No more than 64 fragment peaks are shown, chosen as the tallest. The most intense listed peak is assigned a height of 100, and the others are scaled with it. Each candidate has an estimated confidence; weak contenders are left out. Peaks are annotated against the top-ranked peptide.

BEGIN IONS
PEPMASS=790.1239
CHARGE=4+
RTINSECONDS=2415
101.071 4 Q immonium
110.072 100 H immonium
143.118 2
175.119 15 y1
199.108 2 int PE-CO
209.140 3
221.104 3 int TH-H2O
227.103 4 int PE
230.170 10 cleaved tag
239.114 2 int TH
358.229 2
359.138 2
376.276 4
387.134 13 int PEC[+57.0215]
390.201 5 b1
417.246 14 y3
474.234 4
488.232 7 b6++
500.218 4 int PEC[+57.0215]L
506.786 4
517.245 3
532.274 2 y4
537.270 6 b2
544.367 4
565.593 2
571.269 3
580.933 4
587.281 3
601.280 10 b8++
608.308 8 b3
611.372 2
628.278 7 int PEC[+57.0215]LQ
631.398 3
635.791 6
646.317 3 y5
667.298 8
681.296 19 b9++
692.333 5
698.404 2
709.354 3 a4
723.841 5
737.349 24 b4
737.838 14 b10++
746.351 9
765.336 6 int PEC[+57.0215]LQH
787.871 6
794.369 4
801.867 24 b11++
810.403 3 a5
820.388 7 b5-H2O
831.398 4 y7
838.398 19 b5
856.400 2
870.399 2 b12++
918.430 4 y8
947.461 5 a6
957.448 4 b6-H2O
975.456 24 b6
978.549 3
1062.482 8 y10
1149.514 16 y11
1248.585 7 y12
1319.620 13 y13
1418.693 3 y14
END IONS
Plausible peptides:
#1 [+229.1629]-C[+57.0215]FAETHPEC[+57.0215]LQHVAVSSGSGQNDLER	strong, 90%
#2 [+229.1629]-C[+57.0215]FAETHPEC[+57.0215]LQHVAVSGSSGQNDLER	very weak, 10%
Two adjacent residues could be the other way round.
Molecular formula: C128[13C]4H206N39[15N]O46S2; Calculated mass: 3156.4556 Da; Mass error: +3.5 ppm; Matched intensity: 82%; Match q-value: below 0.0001; Source protein: GMP reductase 1 (Gmpr, Q9DCZ1); Residues the ladder does not order: P7-E8, S17-G18, G20-Q21, L24-E25

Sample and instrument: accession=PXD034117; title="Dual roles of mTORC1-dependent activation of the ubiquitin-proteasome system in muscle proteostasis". The analysed material came from Mus musculus. Peptides were generated by digestion with trypsin. Spectra were acquired on Q Exactive HF.